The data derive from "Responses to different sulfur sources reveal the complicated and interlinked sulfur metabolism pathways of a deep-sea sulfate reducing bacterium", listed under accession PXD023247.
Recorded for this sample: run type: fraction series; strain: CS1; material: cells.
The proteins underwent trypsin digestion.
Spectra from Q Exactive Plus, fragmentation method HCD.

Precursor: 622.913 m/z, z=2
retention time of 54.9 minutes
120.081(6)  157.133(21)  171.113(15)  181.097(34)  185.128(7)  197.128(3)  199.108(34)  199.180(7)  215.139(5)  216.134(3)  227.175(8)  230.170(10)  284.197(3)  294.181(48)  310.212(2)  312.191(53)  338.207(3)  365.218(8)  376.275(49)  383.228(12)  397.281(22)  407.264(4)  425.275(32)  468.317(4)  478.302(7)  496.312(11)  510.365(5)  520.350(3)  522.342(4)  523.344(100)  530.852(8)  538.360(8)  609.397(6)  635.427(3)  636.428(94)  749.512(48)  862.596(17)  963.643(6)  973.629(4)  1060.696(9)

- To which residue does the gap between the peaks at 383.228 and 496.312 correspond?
  The gap comes to 113.084. The residue that fits is leucine or isoleucine (L/I), residue mass 113.084.

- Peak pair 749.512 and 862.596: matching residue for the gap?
  They sit 113.084 apart, and that matches leucine or isoleucine (L/I) (residue mass 113.084).

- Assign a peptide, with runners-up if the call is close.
  - AIPTLILFK[TMT6plex] (confidence 99%)

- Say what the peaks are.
  376.275 -> y1, 523.344 -> y2, 636.428 -> y3, 749.512 -> y4, 862.596 -> y5, 963.643 -> y6, 1060.696 -> y7, 530.852 -> y7^2, 185.128 -> b2, 383.228 -> b4, 496.312 -> b5, 609.397 -> b6, 522.342 -> y7-17^2, 365.218 -> b4-18, 478.302 -> b5-18, 157.133 -> a2, 468.317 -> a5, 171.113 -> int(PT-28), 181.097 -> int(PT-18), 197.128 -> int(TL-18), 199.108 -> int(PT), 199.180 -> int(LI-28), 215.139 -> int(TL), 227.175 -> int(LI), 294.181 -> int(IPT-18), 312.191 -> int(IPT), 425.275 -> int(IPTL), 538.360 -> int(PTLIL), 120.081 -> immonium F, 230.170 -> tag ion

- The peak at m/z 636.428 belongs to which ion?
  m/z 636.428 is y3: the last 3 residues (LFK), charge 1+.

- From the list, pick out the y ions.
  y1, y2, y3, y4, y5, y6 and y7.